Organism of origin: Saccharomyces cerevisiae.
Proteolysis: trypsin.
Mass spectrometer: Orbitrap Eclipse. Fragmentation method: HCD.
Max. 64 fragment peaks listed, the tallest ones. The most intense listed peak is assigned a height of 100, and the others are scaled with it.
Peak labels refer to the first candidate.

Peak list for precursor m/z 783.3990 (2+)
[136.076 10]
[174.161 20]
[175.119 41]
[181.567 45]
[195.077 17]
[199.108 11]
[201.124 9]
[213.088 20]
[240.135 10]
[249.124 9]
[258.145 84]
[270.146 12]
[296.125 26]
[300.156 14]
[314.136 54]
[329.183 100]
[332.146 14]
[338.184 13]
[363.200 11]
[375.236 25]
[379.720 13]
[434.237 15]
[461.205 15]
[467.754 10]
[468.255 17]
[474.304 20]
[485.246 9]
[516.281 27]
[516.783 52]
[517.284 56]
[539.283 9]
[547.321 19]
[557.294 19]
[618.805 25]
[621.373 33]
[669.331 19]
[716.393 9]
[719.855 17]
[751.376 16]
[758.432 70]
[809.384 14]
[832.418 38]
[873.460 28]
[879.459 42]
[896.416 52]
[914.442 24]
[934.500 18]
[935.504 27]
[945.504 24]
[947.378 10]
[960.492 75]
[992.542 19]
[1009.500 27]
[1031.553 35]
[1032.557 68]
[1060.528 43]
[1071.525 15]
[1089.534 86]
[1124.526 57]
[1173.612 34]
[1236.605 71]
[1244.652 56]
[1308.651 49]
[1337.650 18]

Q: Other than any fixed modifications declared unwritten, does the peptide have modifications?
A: Yes, modified as follows: acetylation on K2 and oxidation on M8.

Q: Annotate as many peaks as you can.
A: y1 175.12, b2-H2O 240.14, b2 258.15, internal ALD 300.16, b3 329.18, y3 363.20, y4 434.24, b5-H2O 539.28, y5 547.32, b5 557.29, y7 809.38, y8-CH4SO 832.42, y8 896.42, y9-CH4SO 945.50, y9 1009.50, y10-CH4SO 1060.53, y10 1124.53, y11-CH4SO 1173.61, y12-CH4SO 1244.65, y12 1308.65

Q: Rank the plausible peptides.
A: SK[+42.0106]ALDISM[+15.9949]DLATSR
Match probability: 98%
Alternative assignments: -

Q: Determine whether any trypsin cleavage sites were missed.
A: Zero missed sites.

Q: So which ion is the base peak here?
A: m/z 329.183, ion b3, the first 3 residues (SKA), charge 1+.

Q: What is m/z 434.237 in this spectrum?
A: It is y4 at m/z 434.237: the last 4 residues (ATSR), charge 1+.